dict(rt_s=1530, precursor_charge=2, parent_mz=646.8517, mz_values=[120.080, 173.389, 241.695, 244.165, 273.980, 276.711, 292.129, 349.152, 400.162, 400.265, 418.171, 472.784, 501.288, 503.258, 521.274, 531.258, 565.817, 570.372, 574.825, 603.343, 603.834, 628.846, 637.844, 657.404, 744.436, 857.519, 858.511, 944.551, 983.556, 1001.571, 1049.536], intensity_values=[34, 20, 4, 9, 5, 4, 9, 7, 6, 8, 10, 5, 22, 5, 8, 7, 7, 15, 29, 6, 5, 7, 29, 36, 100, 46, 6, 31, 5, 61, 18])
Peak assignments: 120.080 -> imm(F) | 244.165 -> y2 | 292.129 -> b3 | 349.152 -> b4 | 400.265 -> y3 | 418.171 -> b5-H2O | 472.784 -> y9 2+ | 501.288 -> y10 2+ | 531.258 -> b6-H2O | 565.817 -> y11-H2O 2+ | 570.372 -> y5 | 574.825 -> y11 2+ | 603.343 -> y12 2+ | 637.844 -> precursor-H2O 2+ | 657.404 -> y6 | 744.436 -> y7 | 857.519 -> y8 | 944.551 -> y9 | 983.556 -> y10-H2O | 1001.571 -> y10 | 1049.536 -> b11
Putative peptide: SGFGSLSSGLRPK
Confidence in the match: very strong, 99%
Other contenders: nothing close
Modified residues: none
Chemical formula: C56H93N17O18
Monoisotopic mass: 1291.6884 Da
Mass error: +0.3 ppm
Explained intensity: 88%
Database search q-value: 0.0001
Protein's organism: Ferrimicrobium acidiphilum
Observed mass: 1291.689 Da

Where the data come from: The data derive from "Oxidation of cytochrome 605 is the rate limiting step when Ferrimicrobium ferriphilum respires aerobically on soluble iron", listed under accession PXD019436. organism=Ferrimicrobium acidiphilum DSM 19497. Conditions of this sample: run type: fraction series; strain: DSM 19497; material: cells; fraction: basic reverse phase fraction 11. The sample was digested using trypsin. Precursors were fragmented using HCD; instrument: Orbitrap Fusion.